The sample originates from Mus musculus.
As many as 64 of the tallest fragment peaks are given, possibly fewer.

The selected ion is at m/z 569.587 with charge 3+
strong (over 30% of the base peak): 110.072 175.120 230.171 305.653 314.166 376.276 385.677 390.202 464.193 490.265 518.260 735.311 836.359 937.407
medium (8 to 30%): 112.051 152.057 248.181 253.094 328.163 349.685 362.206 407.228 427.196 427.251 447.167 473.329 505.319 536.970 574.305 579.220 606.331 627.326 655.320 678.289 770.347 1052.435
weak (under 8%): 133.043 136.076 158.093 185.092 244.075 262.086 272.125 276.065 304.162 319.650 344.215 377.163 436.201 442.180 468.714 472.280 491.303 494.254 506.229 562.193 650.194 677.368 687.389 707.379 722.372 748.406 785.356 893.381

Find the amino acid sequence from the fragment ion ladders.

The neutral mass calculated from the precursor m/z 569.587 and charge 3+ is 1705.739 Da.

y-ion series, C-terminus onward, starting at 19.018 (water plus a proton):
y1 175.120: +156.102 = R
y2 304.162: +129.042 = E
y3 464.193: +160.031 = C(+57.02)
y4 579.220: +115.027 = D
y5 678.289: +99.069 = V
y6 735.311: +57.022 = G
y7 836.359: +101.048 = T
y8 937.407: +101.048 = T
y9 1052.435: +115.028 = perhaps D
Going from the last y ion to the whole peptide (MH+): 654.31 = an unresolved gap

Stepping through the b ions from the N-terminus, beginning from a proton (1.007):
b1 390.202: +389.195 = C(+57.02) with the terminal +229.16
b2 518.260: +128.058 = Q
b3 655.320: +137.060 = H
b4 770.347: +115.027 = perhaps D

Together the steps give [TMT6plex]-C[Carbamidomethyl]QH(115.027 Da)TTGVDC[Carbamidomethyl]ER, with each open stretch written as its mass.

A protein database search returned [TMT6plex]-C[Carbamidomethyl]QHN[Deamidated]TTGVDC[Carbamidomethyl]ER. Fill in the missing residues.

115.027 Da is N[Deamidated], whose residues add up to 115.027.
The peptide's calculated mass is 1705.735 Da.

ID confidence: 99%
Annotation: 175.120 [y1], 304.162 [y2], 464.193 [y3], 579.220 [y4], 678.289 [y5], 735.311 [y6], 836.359 [y7], 937.407 [y8], 1052.435 [y9], 390.202 [b1], 518.260 [b2], 655.320 [b3], 328.163 [b3++], 770.347 [b4], 385.677 [b4++], 436.201 [b5++], 158.093 [y1-NH3], 447.167 [y3-NH3], 562.193 [y4-NH3], 319.650 [b3-NH3++], 377.163 [b4-NH3++], 427.196 [b5-H2O++], 506.229 [b7-H2O++], 362.206 [a1], 490.265 [a2], 627.326 [a3], 253.094 [int(HN[Deamidated])], 272.125 [int(GVD)], 276.065 [int(DC[Carbamidomethyl])], 110.072 [immonium H], 133.043 [immonium C(cam)], 230.171 [tag ion]